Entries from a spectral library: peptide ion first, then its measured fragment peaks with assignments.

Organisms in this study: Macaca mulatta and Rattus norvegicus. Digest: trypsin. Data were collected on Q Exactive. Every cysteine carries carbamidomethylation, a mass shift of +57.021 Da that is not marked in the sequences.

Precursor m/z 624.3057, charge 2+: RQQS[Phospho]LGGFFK
#1 88.040	66
#2 97.493	66
#3 101.071	108 [immonium Q]
#4 102.055	90
#5 110.071	255
#6 112.087	63 [immonium R-17]
#7 120.081	879 [immonium F]
#8 129.102	815 [y1-18]
#9 130.086	264 [y1-17]
#10 134.045	221
#11 136.061	193
#12 136.076	67
#13 147.112	420 [y1]
#14 175.118	60
#15 191.066	103
#16 195.088	89
#17 272.171	66
#18 276.170	60 [y2-18]
#19 294.180	337 [y2]
#20 323.669	83
#21 327.129	103
#22 482.247	125 [b4-98]
#23 555.288	65 [y5]
#24 566.797	116
#25 575.311	999 [precursor-98^2]
#26 584.317	217
#27 595.325	63 [b5-98]
#28 646.328	69
#29 709.368	156 [b7-98]
#30 807.353	77 [b7]
#31 828.448	196
#32 856.441	402 [b8-98]
#33 874.446	62
#34 919.419	86
#35 954.424	118 [b8]
#36 955.413	63
#37 975.517	229
#38 976.504	94
#39 1003.504	242 [b9-98]
#40 1021.511	85
Confidence in the match: high, 90%

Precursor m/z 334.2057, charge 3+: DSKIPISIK
#1 70.066	720 [immonium P]
#2 72.081	119
#3 84.081	494 [immonium K-17]
#4 86.097	999 [immonium L/I]
#5 97.065	360
#6 101.060	110
#7 103.021	236
#8 109.065	175
#9 110.071	153
#10 113.060	129
#11 115.075	964
#12 120.080	126
#13 123.080	126
#14 129.102	516 [y1-18]
#15 130.086	272 [y1-17]
#16 132.977	98
#17 134.993	214
#18 136.076	93
#19 137.009	163
#20 139.075	85
#21 147.112	437 [y1]
#22 148.954	85
#23 155.106	414
#24 169.085	338
#25 173.128	202
#26 175.119	96
#27 201.101	185
#28 216.878	106
#29 232.873	164
#30 234.888	93
#31 256.063	321
#32 260.197	84 [y2]
#33 274.884	217
#34 274.931	93
#35 299.147	123
#36 347.227	279 [y3]
#37 426.230	143 [b4-18]
#38 444.243	268 [b4]
#39 460.310	82 [y4]
#40 541.295	99 [b5]
Confidence in the match: very high, 99%

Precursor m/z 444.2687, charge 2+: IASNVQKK
#1 70.066	206
#2 72.081	64 [immonium V]
#3 74.060	86
#4 84.045	95 [immonium Q-17]
#5 84.081	210 [immonium K-17]
#6 85.029	58
#7 86.097	999 [immonium L/I]
#8 91.058	51
#9 101.071	107 [immonium Q]
#10 105.037	79
#11 129.102	409 [y1-18]
#12 130.086	82 [y1-17]
#13 147.112	228 [y1]
#14 155.081	94
#15 157.133	310 [a2]
#16 167.055	48
#17 172.108	55
#18 175.118	72
#19 183.076	53
#20 185.128	172 [b2]
#21 205.052	62
#22 226.154	161
#23 237.024	57
#24 244.165	711 [a3]
#25 248.159	51
#26 275.207	58 [y2]
#27 352.208	74 [y6^2]
#28 357.199	48
#29 359.027	338
#30 372.259	52
#31 387.726	85 [y7^2]
#32 398.165	85
#33 399.153	50
#34 434.746	110
#35 471.328	66
#36 586.353	50
#37 603.346	103
#38 687.399	51
#39 703.408	259 [y6]
#40 774.443	205 [y7]
Confidence in the match: very high, 99%

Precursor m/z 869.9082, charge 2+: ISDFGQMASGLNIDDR
#1 120.081	215 [immonium F]
#2 129.102	74
#3 173.128	71 [a2]
#4 175.119	410 [y1]
#5 186.087	90 [GQ internal]
#6 201.123	90 [b2]
#7 235.107	136 [DF-28 internal]
#8 244.092	64
#9 263.102	102 [DF internal]
#10 290.145	531 [y2]
#11 294.181	57
#12 298.139	217 [b3-18]
#13 316.150	330 [b3]
#14 333.155	199 [FGQ internal]
#15 350.133	75 [SDF internal]
#16 389.144	53
#17 405.172	182 [y3]
#18 407.155	92 [SDFG internal]
#19 435.223	119
#20 448.182	59 [DFGQ internal]
#21 517.201	50
#22 518.262	78
#23 520.240	46 [b5]
#24 535.216	122
#25 537.270	44
#26 632.300	235 [y5]
#27 648.313	56
#28 666.253	51
#29 745.387	85 [y6]
#30 802.404	462 [y7]
#31 889.435	839 [y8]
#32 960.473	999 [y9]
#33 1091.514	824 [y10]
#34 1202.549	98 [y11-17]
#35 1219.576	179 [y11]
#36 1259.567	89 [y12-17]
#37 1276.594	509 [y12]
#38 1423.663	88 [y13]
#39 1538.688	63 [y14]
#40 1625.718	52 [y15]
Confidence in the match: very high, 99%

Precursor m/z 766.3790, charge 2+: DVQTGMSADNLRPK
#1 126.055	167
#2 129.102	879 [y1-18]
#3 137.009	249
#4 147.112	254 [y1]
#5 155.081	135
#6 168.981	165
#7 169.097	133
#8 175.119	183
#9 187.107	451 [a2]
#10 204.086	225
#11 212.102	164
#12 213.086	135
#13 215.102	256 [b2]
#14 226.118	163
#15 240.133	153
#16 244.165	182 [y2]
#17 258.144	166
#18 274.092	255
#19 291.165	187
#20 325.149	131 [b3-18]
#21 343.163	218 [b3]
#22 390.234	129
#23 426.245	999
#24 474.198	149
#25 483.219	146 [b5-18]
#26 553.296	147
#27 627.391	227 [y5]
#28 650.817	139 [y12-17^2]
#29 695.348	329
#30 696.341	127
#31 733.321	183
#32 742.416	148 [y6]
#33 747.350	168
#34 813.467	191
#35 900.488	428 [y8]
#36 951.510	306
#37 1031.521	165 [y9]
#38 1088.548	570 [y10]
#39 1121.547	203
#40 1189.597	507 [y11]
Confidence in the match: very high, 99%

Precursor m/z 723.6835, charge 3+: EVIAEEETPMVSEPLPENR
#1 175.119	149 [y1]
#2 183.149	142 [PL-28 internal]
#3 201.123	172 [a2]
#4 211.144	68 [PL internal]
#5 213.087	89
#6 219.149	114
#7 226.118	69
#8 229.099	82 [PM internal]
#9 229.119	103 [b2]
#10 244.128	75
#11 288.203	124
#12 289.161	104 [y2]
#13 324.191	75 [b3-18]
#14 397.192	67
#15 476.729	119
#16 488.283	113
#17 498.231	110 [y4-17]
#18 515.257	405 [y4]
#19 559.319	108
#20 593.303	82
#21 627.195	120
#22 628.345	73 [y5]
#23 646.351	506
#24 725.394	999 [y6]
#25 740.373	166
#26 759.436	162
#27 855.419	110
#28 877.938	102
#29 878.437	130
#30 883.408	105 [b8-18]
#31 901.413	105 [b8]
#32 941.469	272 [y8]
#33 952.450	461
#34 979.545	87
#35 1040.540	66 [y9]
#36 1041.540	90
#37 1150.584	91
#38 1265.605	83
#39 1266.608	84
#40 1269.629	82
Confidence in the match: very high, 99%